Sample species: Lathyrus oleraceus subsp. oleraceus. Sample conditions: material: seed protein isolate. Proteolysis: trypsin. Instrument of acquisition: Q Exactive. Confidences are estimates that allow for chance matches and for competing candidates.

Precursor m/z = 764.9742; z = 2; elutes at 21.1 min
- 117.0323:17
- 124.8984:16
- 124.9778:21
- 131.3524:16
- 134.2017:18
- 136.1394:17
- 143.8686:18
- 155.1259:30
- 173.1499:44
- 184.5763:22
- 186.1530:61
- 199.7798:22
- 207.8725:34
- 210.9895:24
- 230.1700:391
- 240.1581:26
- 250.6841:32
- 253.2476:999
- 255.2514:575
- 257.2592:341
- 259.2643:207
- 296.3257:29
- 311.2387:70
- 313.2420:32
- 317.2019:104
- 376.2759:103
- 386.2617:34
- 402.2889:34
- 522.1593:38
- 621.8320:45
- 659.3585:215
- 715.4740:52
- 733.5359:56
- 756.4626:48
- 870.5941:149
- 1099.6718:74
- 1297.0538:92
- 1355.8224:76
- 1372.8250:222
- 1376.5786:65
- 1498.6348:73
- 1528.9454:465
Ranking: {"(+229.16)-SINDHK(+229.16)K(+229.16)": "95%"}
PTMs: a TMT 6/10/11-plex tag on the N-terminus, a TMT 6/10/11-plex tag on K6 and a TMT 6/10/11-plex tag on K7
Elemental formula: C59[13C]12H120N15[15N]3O18
Mass error: -0.2 ppm
Share of listed intensity explained: 33%
Bond coverage: 5 of 6
Neutral mass: 1527.934 Da
Annotation: 230.1700 [intact tag], 317.2019 [b1+], 376.2759 [y1+], 402.2889 [a2+], 659.3585 [b4+], 733.5359 [y2+], 756.4626 [parent-NH3++], 870.5941 [y3+], 1099.6718 [y5+], 1528.9454 [parent+]